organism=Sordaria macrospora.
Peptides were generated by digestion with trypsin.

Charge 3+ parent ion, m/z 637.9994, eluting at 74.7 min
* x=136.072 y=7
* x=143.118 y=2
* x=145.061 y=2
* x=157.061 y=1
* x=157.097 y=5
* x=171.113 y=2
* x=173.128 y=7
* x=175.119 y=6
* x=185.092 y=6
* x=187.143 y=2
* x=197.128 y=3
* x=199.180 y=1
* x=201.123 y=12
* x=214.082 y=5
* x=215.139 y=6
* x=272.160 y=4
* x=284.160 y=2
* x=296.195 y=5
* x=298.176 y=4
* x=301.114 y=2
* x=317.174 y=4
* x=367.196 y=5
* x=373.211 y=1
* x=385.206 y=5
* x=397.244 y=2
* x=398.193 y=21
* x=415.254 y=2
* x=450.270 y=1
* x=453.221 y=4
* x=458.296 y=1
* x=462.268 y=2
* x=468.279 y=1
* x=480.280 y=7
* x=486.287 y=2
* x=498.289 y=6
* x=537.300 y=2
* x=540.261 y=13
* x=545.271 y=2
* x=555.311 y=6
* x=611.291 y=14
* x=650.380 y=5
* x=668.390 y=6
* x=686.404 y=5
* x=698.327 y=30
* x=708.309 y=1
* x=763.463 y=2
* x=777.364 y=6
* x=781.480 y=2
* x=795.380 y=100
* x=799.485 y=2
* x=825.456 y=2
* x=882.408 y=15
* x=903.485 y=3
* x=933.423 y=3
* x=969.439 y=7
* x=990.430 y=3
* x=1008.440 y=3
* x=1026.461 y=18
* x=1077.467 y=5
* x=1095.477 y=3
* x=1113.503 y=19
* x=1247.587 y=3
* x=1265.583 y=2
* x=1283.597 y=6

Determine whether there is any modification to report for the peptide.
No, there is none to report.

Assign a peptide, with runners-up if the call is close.
LSITTLGLSGSSPSASFMR - near certain

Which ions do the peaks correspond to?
{"internal-LG-CO": 143.118, "internal-SG": 145.061, "internal-SP-CO": 157.097, "internal-LG": 171.113, "a2": 173.128, "y1": 175.119, "internal-SP": 185.092, "internal-IT-CO": 187.143, "internal-IT-H2O": 197.128, "b2": 201.123, "internal-IT": 215.139, "internal-TLG": 272.160, "b3-H2O": 296.195, "b4-H2O": 397.244, "y7 2+": 398.193, "b4": 415.254, "y3": 453.221, "b5-H2O": 498.289, "y4": 540.261, "y5": 611.291, "b7-H2O": 668.390, "b7": 686.404, "y6": 698.327, "y7-H2O": 777.364, "b8-H2O": 781.480, "y7": 795.380, "b8": 799.485, "y8": 882.408, "y9": 969.439, "y10-H2O": 1008.440, "y10": 1026.461, "y11-H2O": 1095.477, "y11": 1113.503, "y13-H2O": 1265.583, "y13": 1283.597}

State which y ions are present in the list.
y1, y3, y4, y5, y6, y7, y8, y9, y10, y11 and y13.

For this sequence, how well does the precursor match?
That is an error of -0.4 ppm, since the calculated m/z is 637.9997.